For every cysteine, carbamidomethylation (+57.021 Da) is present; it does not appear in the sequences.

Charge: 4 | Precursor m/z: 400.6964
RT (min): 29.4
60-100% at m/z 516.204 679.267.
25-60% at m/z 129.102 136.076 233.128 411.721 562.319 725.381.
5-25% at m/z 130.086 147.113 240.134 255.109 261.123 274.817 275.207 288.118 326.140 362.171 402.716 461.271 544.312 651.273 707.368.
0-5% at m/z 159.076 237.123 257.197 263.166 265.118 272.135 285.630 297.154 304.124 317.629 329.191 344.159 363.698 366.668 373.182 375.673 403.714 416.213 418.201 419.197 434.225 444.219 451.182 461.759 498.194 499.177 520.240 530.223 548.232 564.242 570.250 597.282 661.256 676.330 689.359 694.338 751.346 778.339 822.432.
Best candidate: DREDYVPYTGEKK (confidence 99%)
Modified residues: none
Calculated monoisotopic mass: 1598.7577 Da
Explained intensity: 91%
Neutral mass: 1598.756 Da
Peak annotations: y1-H2O (129.102), y1-NH3 (130.086), Imm-Y (136.076), y1 (147.113), internal TG (159.076), internal PY-CO (233.128), internal YT-CO (237.123), b2-NH3 (255.109), y2-H2O (257.197), internal PY (261.123), internal YT (265.118), b2 (272.135), y7^3+ (274.817), y2 (275.207), internal TGE (288.118), internal PYT-H2O (344.159), internal PYT (362.171), a3 (373.182), y7-H2O^2+ (402.716), y7^2+ (411.721), internal TGEK (416.213), internal YTGE (451.182), y4 (461.271), b4-H2O (498.194), b4-NH3 (499.177), b4 (516.204), y5-H2O (544.312), internal PYTGE (548.232), y5 (562.319), internal REDY (564.242), b9^2+ (570.250), a5 (651.273), b5-H2O (661.256), internal PYTGEK (676.330), b5 (679.267), y6-H2O (707.368), y6 (725.381), b6 (778.339), y7 (822.432)

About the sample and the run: Material from Homo sapiens was analysed. Protein digestion was performed with trypsin. Dissociation method: HCD.